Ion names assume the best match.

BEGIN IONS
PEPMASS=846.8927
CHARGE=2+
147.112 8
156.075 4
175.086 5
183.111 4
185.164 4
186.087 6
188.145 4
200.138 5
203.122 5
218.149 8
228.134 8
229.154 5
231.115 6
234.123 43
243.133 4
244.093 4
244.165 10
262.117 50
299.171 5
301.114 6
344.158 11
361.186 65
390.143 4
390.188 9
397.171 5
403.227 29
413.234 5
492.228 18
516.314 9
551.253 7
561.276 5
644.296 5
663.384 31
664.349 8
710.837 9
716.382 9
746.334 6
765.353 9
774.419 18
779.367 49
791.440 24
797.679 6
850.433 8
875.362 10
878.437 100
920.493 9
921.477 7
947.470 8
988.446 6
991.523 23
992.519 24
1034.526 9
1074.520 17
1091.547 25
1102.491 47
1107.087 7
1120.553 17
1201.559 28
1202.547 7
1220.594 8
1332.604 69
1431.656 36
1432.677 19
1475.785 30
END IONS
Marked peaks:
1332.604: y11
361.186: b3
262.117: b2
1102.491: y9
234.123: a2
1431.656: y12
1201.559: y10
492.228: b4
344.158: b3-NH3
244.165: y2
875.362: y7
947.470: b8
147.112: y1
988.446: y8
Candidate sequences:
1. NFVMVNLEDEEEPK, 99%
Mods: none
Elemental formula: C73H113N17O27S
Monoisotopic mass: 1691.7713 Da
Intensity explained: 39%
Cleavages seen: 9 of 13
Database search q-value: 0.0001
From protein: Thioredoxin domain-containing protein 12 (TXNDC12, O95881)
Taxon: Homo sapiens
Measured neutral mass: 1691.771 Da
Peptide ends: one end was not made by the enzyme

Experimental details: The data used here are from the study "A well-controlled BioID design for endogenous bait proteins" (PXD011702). The specimen is from Homo sapiens. Conditions of this sample: strain: HCT116; material: cells; treatment: doxorubicin and biotin; dose: doxorubicin 1 µM; biotin 50 µM; time: 24 h; medium: McCoy's 5A with dialyzed FBS; extract: streptavidin enrichment of biotinylated proteins. Protein cleavage by trypsin. Note that the instrument was Q Exactive. Peaks come from MaxQuant's processed lists, in which most multiply charged fragments are given as 1+.